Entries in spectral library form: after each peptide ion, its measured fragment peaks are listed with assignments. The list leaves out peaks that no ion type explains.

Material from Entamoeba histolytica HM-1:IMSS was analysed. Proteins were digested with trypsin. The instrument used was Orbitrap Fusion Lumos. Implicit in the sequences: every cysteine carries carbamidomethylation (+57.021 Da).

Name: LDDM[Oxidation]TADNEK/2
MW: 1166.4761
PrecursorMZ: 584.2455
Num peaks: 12
129.102 70 y1-H2O+
130.087 41 y1-NH3+
147.113 59 y1+
201.124 72 a2+
229.118 44 b2+
344.146 57 b3+
390.199 72 y3+
576.264 90 y5+
677.310 100 y6+
875.376 87 y8-CH4SO+
939.365 60 y8+
1054.403 82 y9+
P(correct): 99%

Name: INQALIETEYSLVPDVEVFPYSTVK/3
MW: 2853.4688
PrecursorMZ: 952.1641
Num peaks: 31
200.139 13 a2+
228.134 17 b2+
312.156 28 int VPD
314.147 7 int NQA
356.194 15 b3+
410.204 7 b4-NH3+
427.229 20 b4+
434.260 7 y4+
441.198 25 int PDVE
523.287 8 b5-NH3+
540.266 20 int PDVEV
540.314 26 b5+
548.271 6 int PYSTV
653.400 19 b6+
690.857 15 y12++
694.376 65 y6+
782.439 6 b7+
841.445 49 y7+
940.514 22 y8+
994.520 9 b9-H2O+
1012.533 13 b9+
1069.556 24 y9+
1168.635 14 y10+
1175.600 11 b10+
1234.624 6 a11+
1244.616 17 b11-H2O+
1262.632 9 b11+
1283.643 9 y11+
1284.651 9 y11+ isotope
1380.704 100 y12+
1479.770 8 y13+
P(correct): 99%

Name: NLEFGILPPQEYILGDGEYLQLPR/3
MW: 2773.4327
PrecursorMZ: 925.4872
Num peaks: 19
200.139 24 a2+
228.134 44 b2+
272.174 35 y2+
357.177 25 b3+
385.257 30 y3+
513.316 19 y4+
561.267 14 b5+
626.398 18 y5+
657.331 11 b6-NH3+
674.352 19 b6+
770.411 13 b7-NH3+
789.461 28 y6+
975.528 45 y8+
994.509 71 y17++
995.011 100 y17++ isotope
1090.549 27 y9+
1147.572 95 y10+
1260.656 54 y11+
1665.852 11 y14+
P(correct): 99%

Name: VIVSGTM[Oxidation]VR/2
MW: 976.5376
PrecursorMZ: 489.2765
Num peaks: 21
159.113 4 int VS-CO
175.119 9 y1+
185.165 100 a2+
187.108 6 int VS
213.160 50 b2+
244.130 1 int VSG
274.187 1 y2+
312.228 2 b3+
324.660 1 y6-H2O++
515.294 7 y5-CH4SO+
522.270 2 y4+
579.291 15 y5+
602.325 36 y6-CH4SO+
648.310 2 y6-H2O+
666.323 45 y6+
701.393 67 y7-CH4SO+
747.377 3 y7-H2O+
748.366 2 y7-NH3+
765.391 56 y7+
814.477 2 y8-CH4SO+
878.472 3 y8+
P(correct): 99%

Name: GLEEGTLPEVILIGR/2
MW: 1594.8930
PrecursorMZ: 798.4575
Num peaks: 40
171.113 20 b2+
175.119 8 y1+
185.165 3 int VI-CO
187.144 4 int TL-CO
197.128 5 int TL-H2O
201.123 10 int EV-CO
213.160 2 int VI
215.139 4 int TL
227.103 3 int PE
229.118 11 int EV
232.141 10 y2+
241.082 4 int EE-H2O
243.134 4 int LE
259.092 7 int EE
270.108 4 int EGT-H2O
272.159 3 a3+
288.118 4 int EGT
300.155 22 b3+
316.113 3 int EEG
326.170 4 int PEV
345.225 4 y3+
401.203 3 a4+
429.199 2 b4+
439.256 3 int LPEV
448.783 2 y8++
458.309 8 y4+
552.340 4 int PEVIL
569.256 6 b6-H2O+
571.392 5 y5+
587.265 2 b6+
670.460 6 y6+
682.338 6 b7-H2O+
896.555 100 y8+
1009.640 18 y9+
1110.686 11 y10+
1149.697 2 y11-H2O+
1167.709 24 y11+
1278.745 2 y12-H2O+
1296.756 18 y12+
1425.796 2 y13+
P(correct): 99%

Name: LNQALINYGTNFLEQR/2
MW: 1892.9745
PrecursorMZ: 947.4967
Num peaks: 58
157.133 2 int AL-CO
172.108 3 int QA-CO
175.119 10 y1+
185.128 3 int AL
199.180 2 int LI-CO
200.103 9 int QA
200.139 3 a2+
211.108 3 b2-NH3+
227.175 2 int LI
228.134 15 b2+
243.109 16 int NQ
278.113 1 int NY
286.151 2 y2-NH3+
298.212 4 int ALI
303.177 19 y2+
313.187 9 int QAL
314.146 18 int NQA
328.198 1 a3+
338.182 1 b3-H2O+
339.166 7 b3-NH3+
341.219 2 int LIN
356.193 25 b3+
399.235 4 a4+
410.203 17 b4-NH3+
412.256 2 int ALIN
426.272 2 int QALI
427.230 34 b4+
432.220 8 y3+
512.319 6 a5+
522.301 2 b5-H2O+
523.287 10 b5-NH3+
540.314 17 b5+
545.306 6 y4+
636.372 3 b6-NH3+
653.397 4 b6+
692.372 6 y5+
750.417 1 b7-NH3+
789.391 1 y6-NH3+
806.414 7 y6+
824.924 2 y14-H2O++
907.462 8 y7+
913.482 1 b8-NH3+
930.507 2 b8+
964.483 51 y8+
1110.526 2 y9-NH3+
1127.546 36 y9+
1223.580 3 y10-H2O+
1224.565 10 y10-NH3+
1241.589 100 y10+
1336.667 2 y11-H2O+
1337.648 7 y11-NH3+
1354.673 71 y11+
1450.734 4 y12-NH3+
1467.758 39 y12+
1521.776 3 y13-NH3+
1538.795 23 y13+
1649.836 2 y14-NH3+
1666.855 3 y14+
P(correct): 99%